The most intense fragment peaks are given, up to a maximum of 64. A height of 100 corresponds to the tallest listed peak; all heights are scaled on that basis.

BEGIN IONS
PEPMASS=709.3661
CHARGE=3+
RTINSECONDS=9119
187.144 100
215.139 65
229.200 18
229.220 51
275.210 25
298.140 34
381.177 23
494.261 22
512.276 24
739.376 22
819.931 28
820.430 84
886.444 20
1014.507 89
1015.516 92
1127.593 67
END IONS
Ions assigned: y2 +KK at 275.210, y6 at 739.376, y7 +F at 886.444, y9 +GA at 1014.507, y10 +I at 1127.593, y15^2+ at 819.931, b2 +LT at 215.139, a2 at 187.144, int PEA at 298.140, y9 13C at 1015.516
Sequence: LTGTDPEATIIGAFAMFDKK 90%
Modifications: none
Error: -0.0 ppm
Explained intensity: 71%
Organism: Caenorhabditis elegans
Stretches of unproven order: L1-T2, G3-D5, P6-I10, G12-A13, A15-D18

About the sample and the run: Sample: Caenorhabditis elegans. Experimental condition: material: whole animals, neuronal proteins labelled by TurboID; genotype: pkc-1(nj3) loss of function; pan-neuronal TurboID; time: young adult; extract: streptavidin-enriched proteins, total peptides. The peptides come from proteins digested with trypsin. Instrument used: Q Exactive HF. Fragmentation used: HCD.